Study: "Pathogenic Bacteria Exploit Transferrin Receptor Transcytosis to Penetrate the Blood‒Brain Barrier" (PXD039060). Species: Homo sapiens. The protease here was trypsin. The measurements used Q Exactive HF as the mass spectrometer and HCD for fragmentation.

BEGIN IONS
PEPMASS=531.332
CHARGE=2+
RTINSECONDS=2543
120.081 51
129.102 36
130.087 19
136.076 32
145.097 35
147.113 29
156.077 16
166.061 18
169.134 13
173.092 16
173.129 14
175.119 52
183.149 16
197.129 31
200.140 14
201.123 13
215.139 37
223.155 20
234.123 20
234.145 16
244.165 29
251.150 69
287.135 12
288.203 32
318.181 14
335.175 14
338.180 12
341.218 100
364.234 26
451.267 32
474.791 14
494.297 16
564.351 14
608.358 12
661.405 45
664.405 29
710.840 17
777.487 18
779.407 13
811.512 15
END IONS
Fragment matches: 147.11 (y1); 244.17 (y2); 341.22 (y3); 811.51 (y7); 474.79 (y8^2); 251.15 (b2); 364.23 (b3); 129.10 (y1-18); 130.09 (y1-17); 223.16 (a2)
Shortlist:
* LHLLLMPPK, probability 0.99
Modifications: none | Molecular formula: C51H88N12O10S | Calculated mass: 1060.6467 Da | Matched intensity: 34% | Bond coverage: 6 of 8 | Protein: Anion exchange protein 2 (SLC4A2, P04920) | Position in protein: 1139-1147 | Organism: Homo sapiens | Residues the ladder does not order: L4-M6
Likely co-fragmented peptide: ASQLGIFISK (2+, m/z 532.31): 234.15 (y2); 287.14 (b3); 494.30 (y4); 664.41 (y6); 777.49 (y7)